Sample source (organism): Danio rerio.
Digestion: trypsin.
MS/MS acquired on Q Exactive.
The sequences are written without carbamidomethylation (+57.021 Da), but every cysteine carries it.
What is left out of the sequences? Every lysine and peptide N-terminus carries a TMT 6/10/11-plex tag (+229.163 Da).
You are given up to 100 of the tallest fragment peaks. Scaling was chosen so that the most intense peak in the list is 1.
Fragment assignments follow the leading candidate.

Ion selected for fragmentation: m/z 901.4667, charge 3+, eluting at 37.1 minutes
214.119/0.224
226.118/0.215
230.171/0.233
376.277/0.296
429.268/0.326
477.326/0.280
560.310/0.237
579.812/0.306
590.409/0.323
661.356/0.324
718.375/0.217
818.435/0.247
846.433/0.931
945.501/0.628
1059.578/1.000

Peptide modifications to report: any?
No, nothing to report.

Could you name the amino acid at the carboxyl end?
K = lysine.

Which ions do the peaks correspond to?
376.277 [y(1)]; 477.326 [y(2)]; 590.409 [y(3)]; 1059.578 [y(7)]; 429.268 [b(2)]; 560.310 [b(3)]; 661.356 [b(4)]; 718.375 [b(5)]; 846.433 [b(6)]; 945.501 [b(7)]; 214.119 [int(VN)]; 226.118 [int(PQ)]; 230.171 [whole tag]

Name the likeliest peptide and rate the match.
AQMTGQVNVEVDAAPQEDLTK
ID confidence: confident, 99%
Alternative assignments: -